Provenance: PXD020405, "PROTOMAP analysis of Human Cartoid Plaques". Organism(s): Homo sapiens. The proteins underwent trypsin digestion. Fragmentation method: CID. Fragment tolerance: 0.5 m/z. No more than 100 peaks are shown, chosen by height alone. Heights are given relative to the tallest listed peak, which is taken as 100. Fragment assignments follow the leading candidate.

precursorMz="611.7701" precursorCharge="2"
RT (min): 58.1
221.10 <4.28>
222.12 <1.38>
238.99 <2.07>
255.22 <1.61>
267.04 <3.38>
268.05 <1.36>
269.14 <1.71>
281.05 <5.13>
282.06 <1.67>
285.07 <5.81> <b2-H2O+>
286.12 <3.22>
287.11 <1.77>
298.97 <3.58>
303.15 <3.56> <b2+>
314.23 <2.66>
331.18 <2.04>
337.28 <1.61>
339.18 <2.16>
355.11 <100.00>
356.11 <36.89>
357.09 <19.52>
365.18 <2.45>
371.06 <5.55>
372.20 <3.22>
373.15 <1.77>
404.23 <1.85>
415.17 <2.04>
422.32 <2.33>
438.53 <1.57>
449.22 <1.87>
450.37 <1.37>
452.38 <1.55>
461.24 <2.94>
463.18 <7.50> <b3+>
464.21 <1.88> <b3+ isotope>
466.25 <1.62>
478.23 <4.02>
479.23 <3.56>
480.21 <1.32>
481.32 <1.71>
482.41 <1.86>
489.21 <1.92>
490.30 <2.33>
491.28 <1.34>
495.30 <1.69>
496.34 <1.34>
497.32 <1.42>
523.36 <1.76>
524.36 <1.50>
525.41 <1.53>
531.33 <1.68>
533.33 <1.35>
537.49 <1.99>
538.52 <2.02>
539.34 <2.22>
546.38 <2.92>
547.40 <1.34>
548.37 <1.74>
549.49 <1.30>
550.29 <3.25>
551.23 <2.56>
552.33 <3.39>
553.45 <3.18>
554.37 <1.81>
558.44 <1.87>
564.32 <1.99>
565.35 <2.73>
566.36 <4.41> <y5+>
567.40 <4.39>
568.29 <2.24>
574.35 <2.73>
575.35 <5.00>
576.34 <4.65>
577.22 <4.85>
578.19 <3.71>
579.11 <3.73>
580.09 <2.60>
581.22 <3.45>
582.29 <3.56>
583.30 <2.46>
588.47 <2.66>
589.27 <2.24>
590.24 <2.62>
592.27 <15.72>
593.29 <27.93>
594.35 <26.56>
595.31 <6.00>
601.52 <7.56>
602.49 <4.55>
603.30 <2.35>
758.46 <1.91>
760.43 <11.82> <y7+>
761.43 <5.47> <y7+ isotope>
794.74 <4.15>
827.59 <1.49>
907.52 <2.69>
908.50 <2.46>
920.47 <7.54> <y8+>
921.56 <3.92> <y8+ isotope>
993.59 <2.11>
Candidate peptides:
1. C[Propionamide]QC[Carbamidomethyl]PPNFTGK, 35%